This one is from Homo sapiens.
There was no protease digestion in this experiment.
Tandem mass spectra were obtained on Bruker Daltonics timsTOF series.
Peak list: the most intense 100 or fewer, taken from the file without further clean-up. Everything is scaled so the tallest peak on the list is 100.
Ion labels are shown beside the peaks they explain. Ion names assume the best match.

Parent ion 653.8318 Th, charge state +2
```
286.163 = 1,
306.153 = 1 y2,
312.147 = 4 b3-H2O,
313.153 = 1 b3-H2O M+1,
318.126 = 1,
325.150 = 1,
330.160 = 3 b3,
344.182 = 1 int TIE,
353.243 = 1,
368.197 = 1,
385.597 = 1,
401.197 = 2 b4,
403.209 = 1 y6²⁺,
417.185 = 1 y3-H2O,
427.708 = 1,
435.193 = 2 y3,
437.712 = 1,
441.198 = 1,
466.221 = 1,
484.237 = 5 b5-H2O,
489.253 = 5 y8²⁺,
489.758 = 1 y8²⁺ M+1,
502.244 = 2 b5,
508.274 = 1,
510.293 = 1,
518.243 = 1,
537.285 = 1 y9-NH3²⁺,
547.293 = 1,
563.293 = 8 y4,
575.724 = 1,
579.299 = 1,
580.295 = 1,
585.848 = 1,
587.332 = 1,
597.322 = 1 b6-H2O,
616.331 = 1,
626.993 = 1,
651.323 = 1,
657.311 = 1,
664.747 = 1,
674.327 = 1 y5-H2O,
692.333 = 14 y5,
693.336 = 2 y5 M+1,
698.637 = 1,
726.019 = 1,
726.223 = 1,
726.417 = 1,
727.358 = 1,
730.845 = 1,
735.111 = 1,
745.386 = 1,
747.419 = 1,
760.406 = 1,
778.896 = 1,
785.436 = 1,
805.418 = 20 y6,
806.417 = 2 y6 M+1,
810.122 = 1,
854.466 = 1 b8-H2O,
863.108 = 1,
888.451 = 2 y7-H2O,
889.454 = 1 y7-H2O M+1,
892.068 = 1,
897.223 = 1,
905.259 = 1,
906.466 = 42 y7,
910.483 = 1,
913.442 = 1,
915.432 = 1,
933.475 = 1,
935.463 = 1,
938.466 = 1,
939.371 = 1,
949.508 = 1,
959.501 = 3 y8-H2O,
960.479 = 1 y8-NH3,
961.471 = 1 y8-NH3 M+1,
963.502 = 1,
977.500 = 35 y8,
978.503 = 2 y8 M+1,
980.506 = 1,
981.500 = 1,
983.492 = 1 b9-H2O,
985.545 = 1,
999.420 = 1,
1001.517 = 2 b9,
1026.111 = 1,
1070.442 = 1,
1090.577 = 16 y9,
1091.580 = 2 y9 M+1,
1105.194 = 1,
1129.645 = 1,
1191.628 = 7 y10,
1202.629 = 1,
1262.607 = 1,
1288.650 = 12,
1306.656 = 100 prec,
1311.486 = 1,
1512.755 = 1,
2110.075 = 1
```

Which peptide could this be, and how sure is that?
DTIATIEKEMR
How sure: confident

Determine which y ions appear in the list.
y2, y3, y4, y5, y6, y7, y8, y9 and y10.